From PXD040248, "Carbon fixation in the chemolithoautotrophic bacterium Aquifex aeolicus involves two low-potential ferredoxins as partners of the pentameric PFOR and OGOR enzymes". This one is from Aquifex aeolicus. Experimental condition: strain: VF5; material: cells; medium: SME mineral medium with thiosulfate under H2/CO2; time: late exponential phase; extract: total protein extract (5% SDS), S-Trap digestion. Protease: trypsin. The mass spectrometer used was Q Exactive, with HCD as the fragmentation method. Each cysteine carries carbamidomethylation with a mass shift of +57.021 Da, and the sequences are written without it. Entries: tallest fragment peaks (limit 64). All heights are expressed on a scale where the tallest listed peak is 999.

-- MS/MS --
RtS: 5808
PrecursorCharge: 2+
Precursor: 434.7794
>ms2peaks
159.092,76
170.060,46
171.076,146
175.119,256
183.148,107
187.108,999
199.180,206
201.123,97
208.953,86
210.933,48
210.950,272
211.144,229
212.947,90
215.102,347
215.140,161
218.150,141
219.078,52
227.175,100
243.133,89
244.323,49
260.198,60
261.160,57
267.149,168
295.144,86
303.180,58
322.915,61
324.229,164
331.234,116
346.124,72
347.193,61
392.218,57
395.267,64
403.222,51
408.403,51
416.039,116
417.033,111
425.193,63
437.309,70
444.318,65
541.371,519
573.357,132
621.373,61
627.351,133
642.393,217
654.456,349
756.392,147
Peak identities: 218.150 = y2; 331.234 = y3; 444.318 = y4; 541.371 = y5; 654.456 = y6; 215.102 = b2; 201.123 = y2-NH3; 187.108 = a2; 324.229 = int LPL; 395.267 = int PLIA; 437.309 = int LPLI
Assignment: DVLPLIAK
Confidence in the match: secure
Molecular formula: C41H73N9O11
Mass error: +1.5 ppm
Bond coverage: 5 of 7
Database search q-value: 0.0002
From protein: Uncharacterized protein aq_243 (aq_243, O66606)
Residues: 406-413
Observed mass: 867.544 Da